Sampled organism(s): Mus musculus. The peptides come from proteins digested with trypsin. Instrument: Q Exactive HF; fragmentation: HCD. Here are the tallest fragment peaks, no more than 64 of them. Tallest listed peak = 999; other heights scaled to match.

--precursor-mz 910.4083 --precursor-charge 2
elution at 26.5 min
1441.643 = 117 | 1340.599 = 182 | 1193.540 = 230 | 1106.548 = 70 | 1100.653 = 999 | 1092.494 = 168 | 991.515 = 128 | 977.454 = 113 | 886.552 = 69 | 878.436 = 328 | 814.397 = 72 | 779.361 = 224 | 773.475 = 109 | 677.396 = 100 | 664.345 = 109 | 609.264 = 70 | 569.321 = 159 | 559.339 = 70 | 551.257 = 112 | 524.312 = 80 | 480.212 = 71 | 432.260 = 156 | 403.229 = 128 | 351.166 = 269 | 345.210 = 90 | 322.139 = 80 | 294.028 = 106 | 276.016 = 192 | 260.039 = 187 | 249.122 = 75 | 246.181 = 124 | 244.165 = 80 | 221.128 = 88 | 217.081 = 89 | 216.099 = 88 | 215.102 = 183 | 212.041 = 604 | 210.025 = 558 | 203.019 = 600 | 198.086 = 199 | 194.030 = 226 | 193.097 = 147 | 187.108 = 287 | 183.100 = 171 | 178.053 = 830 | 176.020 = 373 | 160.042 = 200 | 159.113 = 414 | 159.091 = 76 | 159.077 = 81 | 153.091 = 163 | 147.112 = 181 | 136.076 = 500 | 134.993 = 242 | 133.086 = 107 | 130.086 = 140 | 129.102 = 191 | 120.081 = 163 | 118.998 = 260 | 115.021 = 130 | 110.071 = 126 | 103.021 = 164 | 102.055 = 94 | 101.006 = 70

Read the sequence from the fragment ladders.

The precursor has m/z 910.4083 and charge 2+, which gives a neutral mass of 1818.802 Da.

From a start of water plus a proton (19.018), the y ions read from the C-terminal end:
y1 147.112: +128.094 = K
y2 246.181: +99.069 = V
y3 432.260: +186.079 = W
y4 569.321: +137.061 = H
y6 814.397: +245.076 = tentatively M + N, order unknown
y7 977.454: +163.057 = Y
y8 1092.494: +115.040 = D
y9 1193.540: +101.046 = T
y10 1340.599: +147.059 = F
y11 1441.643: +101.044 = T
From: last y ion; to: whole peptide (MH+); difference: 378.17 = a gap of unknown composition

Starting from a proton (1.007), the b series reads from the N-terminus:
b2 159.077: +158.070 = tentatively A + S, or G + T, order unknown
b3 216.099: +57.022 = G
b5 480.212: +264.113 = tentatively T + Y, order unknown

Joining the ladders at b 216.099 and y 1441.643: 163.07 = Y

Together the steps give [158.070]GYTFTDY[245.076]HWVK, with each open stretch written as its mass.

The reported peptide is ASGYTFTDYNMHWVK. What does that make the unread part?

The gap of 158.070 is AS, calculated 158.069.
The gap of 245.076 is NM, calculated 245.083.
The whole peptide comes to 1818.804 Da, against 1818.802 measured.

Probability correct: 99%
Marked peaks: 110.07 [imm H]; 120.08 [imm F]; 129.10 [y1-H2O]; 130.09 [y1-NH3]; 136.08 [imm Y]; 147.11 [y1]; 159.08 [b2]; 159.09 [imm W]; 198.09 [b3-H2O]; 216.10 [b3]; 246.18 [y2]; 322.14 [internal GYT]; 432.26 [y3]; 480.21 [b5]; 569.32 [y4]; 609.26 [b6-H2O]; 814.40 [y6]; 977.45 [y7]; 1092.49 [y8]; 1193.54 [y9]; 1340.60 [y10]; 1441.64 [y11]